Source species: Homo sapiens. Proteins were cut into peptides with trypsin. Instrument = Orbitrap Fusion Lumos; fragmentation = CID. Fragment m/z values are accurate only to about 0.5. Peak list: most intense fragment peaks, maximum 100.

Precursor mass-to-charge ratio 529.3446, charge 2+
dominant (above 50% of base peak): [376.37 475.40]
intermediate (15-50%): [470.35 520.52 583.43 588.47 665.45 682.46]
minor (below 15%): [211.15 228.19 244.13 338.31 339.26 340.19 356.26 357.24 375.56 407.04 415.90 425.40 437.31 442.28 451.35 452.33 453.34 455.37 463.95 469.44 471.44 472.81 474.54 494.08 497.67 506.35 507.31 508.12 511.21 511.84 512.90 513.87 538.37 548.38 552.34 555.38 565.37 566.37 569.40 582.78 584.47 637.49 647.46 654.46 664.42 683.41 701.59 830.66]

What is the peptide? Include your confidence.
LNELLVK[TMT6plex]
Reliability: 0.99

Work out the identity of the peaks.
y1: 376.37
y2: 475.40
y3: 588.47
y4: 701.59
y5: 830.66
y5++: 415.90
y6++: 472.81
b2: 228.19
b3: 357.24
b4: 470.35
b5: 583.43
b6: 682.46
b4-H2O: 452.33
b4-NH3: 453.34
b5-H2O: 565.37
b5-NH3: 566.37
b6-NH3: 665.45
a4: 442.28
a5: 555.38
a6: 654.46
p-H2O++: 520.52
b4 isotope: 471.44
b5 isotope: 584.47
b6 isotope: 683.41

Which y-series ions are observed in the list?
y1, y2, y3, y4, y5 and y6.